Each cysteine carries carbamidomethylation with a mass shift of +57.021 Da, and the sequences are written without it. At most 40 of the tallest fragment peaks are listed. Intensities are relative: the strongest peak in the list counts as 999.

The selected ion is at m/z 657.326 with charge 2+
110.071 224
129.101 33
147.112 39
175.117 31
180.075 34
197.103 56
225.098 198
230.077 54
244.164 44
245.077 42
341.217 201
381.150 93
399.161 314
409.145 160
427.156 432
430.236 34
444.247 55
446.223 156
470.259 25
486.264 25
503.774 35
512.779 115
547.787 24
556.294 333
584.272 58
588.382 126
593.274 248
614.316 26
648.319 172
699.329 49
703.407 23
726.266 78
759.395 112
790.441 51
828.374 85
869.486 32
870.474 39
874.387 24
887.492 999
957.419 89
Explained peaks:
m/z 110.07: imm(H)
m/z 129.10: y1-H2O
m/z 147.11: y1
m/z 197.10: int. SH-CO
m/z 225.10: int. SH
m/z 399.16: a4
m/z 409.15: b4-H2O
m/z 427.16: b4
m/z 444.25: y8^2
m/z 503.77: y9-H2O^2
m/z 512.78: y9^2
m/z 547.79: y10-NH3^2
m/z 556.29: y10^2
m/z 584.27: b11^2
m/z 588.38: y5
m/z 648.32: p-H2O^2
m/z 703.41: y6
m/z 726.27: b7
m/z 790.44: y7
m/z 869.49: y8-H2O
m/z 887.49: y8
Ranked matches:
- SDSHPSDALTRK (firm)
Modified residues: none | Molecular formula: C53H88N18O21 | Organism: Homo sapiens | Observed mass: 1312.637 Da | Order not fixed by the main ion series: S1-D2, A8-R11

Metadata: Taxon: Homo sapiens. The digesting enzyme was trypsin. Fragmentation technique: HCD.